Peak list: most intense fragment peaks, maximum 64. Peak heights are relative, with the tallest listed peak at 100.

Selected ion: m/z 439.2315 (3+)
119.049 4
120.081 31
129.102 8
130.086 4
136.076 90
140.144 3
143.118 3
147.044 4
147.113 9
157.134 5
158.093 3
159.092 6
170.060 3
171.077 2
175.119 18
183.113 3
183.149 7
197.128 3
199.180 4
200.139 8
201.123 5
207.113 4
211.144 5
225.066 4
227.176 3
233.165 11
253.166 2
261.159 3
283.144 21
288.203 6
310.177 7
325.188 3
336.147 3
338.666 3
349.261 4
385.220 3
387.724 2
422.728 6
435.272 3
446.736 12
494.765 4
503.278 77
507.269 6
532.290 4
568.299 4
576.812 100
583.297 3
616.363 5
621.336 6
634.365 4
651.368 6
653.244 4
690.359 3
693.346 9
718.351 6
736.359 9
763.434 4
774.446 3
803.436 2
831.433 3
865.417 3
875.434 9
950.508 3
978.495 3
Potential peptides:
#1 YFIRDE(+57.02)FLR (0.85)
#2 YFIRD(+57.02)EFLR (0.05)
The fragments leave the site open.
PTMs: carbamidomethylation on E6
Precursor mass error: +0.5 ppm
Explained intensity: 69%
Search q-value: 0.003
Protein match: Guanine nucleotide-binding protein G(s) subunit alpha isoforms short (GNAS, P63092)
Residues: 339-347
Annotation (best match): 175.119 y1, 288.203 y2, 435.272 y3, 621.336 y4, 736.359 y5, 446.736 y6(2+), 503.278 y7(2+), 576.812 y8(2+), 158.093 y1-NH3, 718.351 y5-H2O, 875.434 y6-NH3, 494.765 y7-NH3(2+), 568.299 y8-NH3(2+), 283.144 a2, 233.165 internal-FI-CO, 261.159 internal-FI, 385.220 internal-IRD, 532.290 internal-FIRD, 120.081 immonium F, 136.076 immonium Y

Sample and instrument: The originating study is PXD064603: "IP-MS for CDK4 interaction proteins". Taxonomy: Homo sapiens. Sample details: strain: HEK-293T; material: cells; genotype: Flag empty vector; treatment: anti-Flag immunoprecipitation; time: 48 h after transfection; extract: Flag M2-agarose pull-down, SDS-PAGE. Enzyme used for proteolysis: trypsin. Fragmentation was carried out by HCD, with Orbitrap Fusion Lumos as the instrument.